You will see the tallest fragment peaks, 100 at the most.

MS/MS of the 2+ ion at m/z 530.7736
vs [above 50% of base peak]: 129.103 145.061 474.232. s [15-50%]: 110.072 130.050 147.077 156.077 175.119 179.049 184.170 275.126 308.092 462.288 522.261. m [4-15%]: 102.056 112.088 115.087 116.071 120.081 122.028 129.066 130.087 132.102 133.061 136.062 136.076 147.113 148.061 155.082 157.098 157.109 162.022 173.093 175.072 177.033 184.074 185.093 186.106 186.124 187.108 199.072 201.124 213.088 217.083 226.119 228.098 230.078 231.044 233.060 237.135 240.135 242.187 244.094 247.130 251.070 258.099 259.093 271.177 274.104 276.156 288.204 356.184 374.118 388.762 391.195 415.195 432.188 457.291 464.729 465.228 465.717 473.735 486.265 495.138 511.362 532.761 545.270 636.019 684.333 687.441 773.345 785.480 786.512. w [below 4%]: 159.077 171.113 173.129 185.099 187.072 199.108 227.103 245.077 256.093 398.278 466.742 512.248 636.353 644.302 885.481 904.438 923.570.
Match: REEQTERL (confidence 0.90)
Elemental formula: C42H73N15O17
Error: +1.7 ppm
Share of listed intensity explained: 7%
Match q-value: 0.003
Protein match: Clathrin light chain A (Clta, O08585)
Protein positions: 113-120
Protein's organism: Mus musculus
Order not fixed by the main ion series: Q4-T5
Interpreted peaks: imm. E 102.056 | imm. R-NH3 112.088 | y1 132.102 | y2-NH3 271.177 | y2 288.204 | b3 415.195 | b7^2 465.228 | precursor-NH3^2 522.261 | b5 644.302 | b6 773.345 | y7 904.438

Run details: The sample was obtained from Mus musculus. Conditions of this sample: material: liver; strain: C57BL/KS; genotype: Lepr db/+; health: lean control; time: age 15 weeks. Enzyme field: none; sample not digested. The fragmentation method was HCD.